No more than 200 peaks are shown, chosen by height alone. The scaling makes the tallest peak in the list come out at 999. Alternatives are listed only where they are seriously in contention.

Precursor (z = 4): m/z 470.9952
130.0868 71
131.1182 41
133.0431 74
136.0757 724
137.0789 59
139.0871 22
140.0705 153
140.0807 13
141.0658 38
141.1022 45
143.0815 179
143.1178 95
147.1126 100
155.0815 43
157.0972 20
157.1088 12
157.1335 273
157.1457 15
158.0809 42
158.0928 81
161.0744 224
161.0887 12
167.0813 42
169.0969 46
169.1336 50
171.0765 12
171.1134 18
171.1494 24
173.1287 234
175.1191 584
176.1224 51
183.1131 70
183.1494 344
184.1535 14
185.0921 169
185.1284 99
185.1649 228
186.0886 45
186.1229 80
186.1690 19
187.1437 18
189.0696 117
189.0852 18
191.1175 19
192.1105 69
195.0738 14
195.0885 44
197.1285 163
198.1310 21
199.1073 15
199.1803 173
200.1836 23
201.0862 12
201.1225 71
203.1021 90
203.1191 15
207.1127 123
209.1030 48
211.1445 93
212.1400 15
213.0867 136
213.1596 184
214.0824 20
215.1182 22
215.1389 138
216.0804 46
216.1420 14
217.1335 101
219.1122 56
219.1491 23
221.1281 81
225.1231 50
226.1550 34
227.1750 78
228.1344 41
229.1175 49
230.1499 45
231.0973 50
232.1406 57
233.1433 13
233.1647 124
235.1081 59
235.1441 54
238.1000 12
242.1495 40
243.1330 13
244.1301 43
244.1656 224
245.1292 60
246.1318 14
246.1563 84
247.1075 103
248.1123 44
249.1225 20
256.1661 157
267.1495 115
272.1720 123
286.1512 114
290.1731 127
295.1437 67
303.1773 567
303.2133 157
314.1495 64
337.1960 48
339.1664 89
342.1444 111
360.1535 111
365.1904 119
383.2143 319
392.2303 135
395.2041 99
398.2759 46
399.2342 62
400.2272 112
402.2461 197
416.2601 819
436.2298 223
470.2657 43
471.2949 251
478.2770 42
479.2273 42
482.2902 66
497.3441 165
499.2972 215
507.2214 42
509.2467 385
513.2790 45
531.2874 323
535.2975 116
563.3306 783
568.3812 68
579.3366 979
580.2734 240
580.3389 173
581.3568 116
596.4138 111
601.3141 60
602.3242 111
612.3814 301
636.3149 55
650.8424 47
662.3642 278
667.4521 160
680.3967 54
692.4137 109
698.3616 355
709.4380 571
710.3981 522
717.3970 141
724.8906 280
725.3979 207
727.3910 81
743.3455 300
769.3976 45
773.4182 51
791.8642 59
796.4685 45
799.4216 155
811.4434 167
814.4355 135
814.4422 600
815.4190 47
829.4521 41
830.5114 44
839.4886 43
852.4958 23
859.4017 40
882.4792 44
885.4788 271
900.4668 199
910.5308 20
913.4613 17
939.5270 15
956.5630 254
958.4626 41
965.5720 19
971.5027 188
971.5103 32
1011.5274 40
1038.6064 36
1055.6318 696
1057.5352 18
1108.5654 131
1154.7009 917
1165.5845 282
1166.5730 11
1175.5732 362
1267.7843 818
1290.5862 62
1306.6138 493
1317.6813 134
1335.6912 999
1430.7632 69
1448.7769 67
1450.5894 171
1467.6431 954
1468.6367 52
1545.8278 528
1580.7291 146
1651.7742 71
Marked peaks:
mz,ion
175.1191,y1 +R
272.1720,y2 +P
400.2272,y3 +Q
499.2972,y4 +V
662.3642,y5 +Y
799.4216,y6 +H
900.4668,y7 +T
971.5027,y8 +A
1108.5654,y9 +H
1165.5845,y10 +G
1335.6912,y12 +GL
1448.7769,y13 +L
724.8906,y13(2+)
1545.8278,y14 +P
773.4182,y14(2+)
189.0696,b2 +GM
157.1088,y1-H2O
158.0928,y1-NH3
1317.6813,y12-H2O
1430.7632,y13-H2O
161.0744,a2
228.1344,internal-GLG
365.1904,internal-GLGH
136.0757,immonium Y
137.0789,immonium Y iso1
176.1224,y1 iso1
725.3979,y13(2+) iso1
Proposed peptide: GMFPLGLGHATHYVQPR [confident, 99%]
PTMs: none | Share of listed intensity explained: 21% | Bond coverage: 14 of 16 | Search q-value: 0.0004 | Source protein: Ubiquinone biosynthesis monooxygenase COQ6, mitochondrial (NEMVEDRAFT_v1g182839, A7RWT5) | Location: 351-367 | Protein's organism: Nematostella vectensis | Stretches of unproven order: G1-M2, G6-L7

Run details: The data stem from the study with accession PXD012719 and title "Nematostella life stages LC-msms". The sample was prepared from Nematostella vectensis. Proteolysis was carried out with trypsin. Instrument = Q Exactive. Fragments with a clear isotope pattern were recalculated as singly charged ions.